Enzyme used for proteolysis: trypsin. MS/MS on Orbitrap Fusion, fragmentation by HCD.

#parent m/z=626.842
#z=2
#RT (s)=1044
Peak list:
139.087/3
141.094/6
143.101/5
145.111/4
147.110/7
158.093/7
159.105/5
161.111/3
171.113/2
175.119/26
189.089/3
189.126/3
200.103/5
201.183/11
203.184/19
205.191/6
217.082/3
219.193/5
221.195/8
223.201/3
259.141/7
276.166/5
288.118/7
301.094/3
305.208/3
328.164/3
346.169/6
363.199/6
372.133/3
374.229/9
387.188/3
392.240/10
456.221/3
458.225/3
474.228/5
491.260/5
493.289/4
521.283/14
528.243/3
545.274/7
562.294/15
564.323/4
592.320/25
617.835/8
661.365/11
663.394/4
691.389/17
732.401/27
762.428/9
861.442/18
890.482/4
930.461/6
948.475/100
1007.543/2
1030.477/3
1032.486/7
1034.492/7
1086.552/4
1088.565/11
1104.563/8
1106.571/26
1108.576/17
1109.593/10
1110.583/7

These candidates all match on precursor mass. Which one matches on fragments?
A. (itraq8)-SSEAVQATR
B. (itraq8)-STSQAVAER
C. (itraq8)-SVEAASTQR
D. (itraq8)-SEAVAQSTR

D, peptide (itraq8)-SEAVAQSTR. Ion types: b and y; matched: 4 for A, 4 for B, 7 for C and 14 for D.

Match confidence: 99%
Peak identities:
- y1, 175.12
- y2, 276.17
- y3, 363.20
- y4, 491.26
- y5, 562.29
- y6, 661.37
- y7, 732.40
- y8, 861.44
- b1, 392.24
- b2, 521.28
- b3, 592.32
- b4, 691.39
- b5, 762.43
- b6, 890.48
- y1-NH3, 158.09
- y2-NH3, 259.14
- y3-NH3, 346.17
- y4-NH3, 474.23
- y5-NH3, 545.27
- a2, 493.29
- a3, 564.32
- a4, 663.39
- p-H2O^2, 617.84
- int(AV), 171.11
- int(ST), 189.09
- int(AQ), 200.10